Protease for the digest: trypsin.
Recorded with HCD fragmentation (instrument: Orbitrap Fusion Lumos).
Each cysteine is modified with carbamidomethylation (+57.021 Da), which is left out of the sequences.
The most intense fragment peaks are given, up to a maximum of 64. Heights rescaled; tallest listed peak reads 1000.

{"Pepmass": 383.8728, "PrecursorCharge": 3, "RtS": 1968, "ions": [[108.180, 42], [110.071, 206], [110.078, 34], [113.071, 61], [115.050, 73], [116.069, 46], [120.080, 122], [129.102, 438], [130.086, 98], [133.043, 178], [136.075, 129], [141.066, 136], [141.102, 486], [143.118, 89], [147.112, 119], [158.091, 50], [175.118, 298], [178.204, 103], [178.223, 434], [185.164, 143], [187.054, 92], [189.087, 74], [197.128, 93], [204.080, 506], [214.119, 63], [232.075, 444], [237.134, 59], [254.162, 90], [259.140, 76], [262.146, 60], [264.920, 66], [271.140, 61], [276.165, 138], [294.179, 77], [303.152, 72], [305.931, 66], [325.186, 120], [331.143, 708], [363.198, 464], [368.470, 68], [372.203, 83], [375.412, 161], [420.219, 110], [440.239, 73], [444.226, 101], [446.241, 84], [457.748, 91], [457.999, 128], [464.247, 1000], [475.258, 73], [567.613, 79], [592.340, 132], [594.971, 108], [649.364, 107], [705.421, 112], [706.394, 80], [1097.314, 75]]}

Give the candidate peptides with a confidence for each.
1. CAVIK[GG]TSTR (99%)

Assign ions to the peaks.
y1 = 175.118, y2 = 276.165, y3 = 363.198, y4 = 464.247, b2 = 232.075, b3 = 331.143, b4 = 444.226, y1-NH3 = 158.091, y2-NH3 = 259.140, y4-H2O = 446.241, a1 = 133.043, a2 = 204.080, a3 = 303.152, int. TS = 189.087

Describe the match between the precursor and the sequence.
Since the calculated m/z is 383.8730, the error works out to -0.5 ppm.

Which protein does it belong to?
26S proteasome regulatory subunit 6A (PSMC3, P17980), residues 121 to 129.

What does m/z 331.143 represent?
The peak at m/z 331.143 is b3: the first 3 residues (CAV), charge 1+.

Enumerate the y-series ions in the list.
y1, y2, y3 and y4.